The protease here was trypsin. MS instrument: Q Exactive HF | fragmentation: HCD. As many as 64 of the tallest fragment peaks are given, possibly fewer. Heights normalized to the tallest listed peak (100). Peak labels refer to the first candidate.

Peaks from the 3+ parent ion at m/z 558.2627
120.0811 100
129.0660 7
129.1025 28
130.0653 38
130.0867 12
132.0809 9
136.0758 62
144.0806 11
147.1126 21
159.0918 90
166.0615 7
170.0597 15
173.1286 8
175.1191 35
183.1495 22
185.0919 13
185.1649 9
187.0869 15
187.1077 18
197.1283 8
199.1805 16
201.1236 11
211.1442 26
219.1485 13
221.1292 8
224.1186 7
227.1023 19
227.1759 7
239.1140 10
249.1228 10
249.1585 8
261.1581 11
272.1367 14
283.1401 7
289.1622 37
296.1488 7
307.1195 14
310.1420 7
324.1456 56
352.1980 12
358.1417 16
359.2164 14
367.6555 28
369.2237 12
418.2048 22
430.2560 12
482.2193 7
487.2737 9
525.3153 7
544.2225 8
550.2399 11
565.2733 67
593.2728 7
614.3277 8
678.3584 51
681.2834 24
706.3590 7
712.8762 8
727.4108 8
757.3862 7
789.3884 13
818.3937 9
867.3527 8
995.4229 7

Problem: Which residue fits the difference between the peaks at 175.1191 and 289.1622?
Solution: It works out to 114.0431, which fits asparagine (N) (residue mass 114.0429).

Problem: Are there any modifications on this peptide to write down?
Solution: No modifications to list.

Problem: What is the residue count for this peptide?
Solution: 12 residues long.

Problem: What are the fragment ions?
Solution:
immonium F	120.0811
immonium W	159.0918
y1+	175.1191
PE internal	227.1023
IF internal	261.1581
y2-NH3+	272.1367
y4++	283.1401
y2+	289.1622
a2+	296.1488
b2+	324.1456
PEM internal	358.1417
y3+	418.2048
PEMW internal	544.2225
b4+	550.2399
y4+	565.2733
y5+	678.3584
b5+	681.2834
y6-NH3+	789.3884
b7+	995.4229

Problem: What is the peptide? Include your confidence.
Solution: WHPEMWQIFENR - confident

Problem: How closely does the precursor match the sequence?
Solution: m/z (calc) = 558.2612; error = +2.8 ppm.

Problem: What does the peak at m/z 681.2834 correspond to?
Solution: It is b5+ at m/z 681.2834: the first 5 residues (WHPEM), charge 1+.

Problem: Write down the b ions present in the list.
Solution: b2, b4, b5 and b7.

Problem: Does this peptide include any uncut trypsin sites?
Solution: Zero missed sites.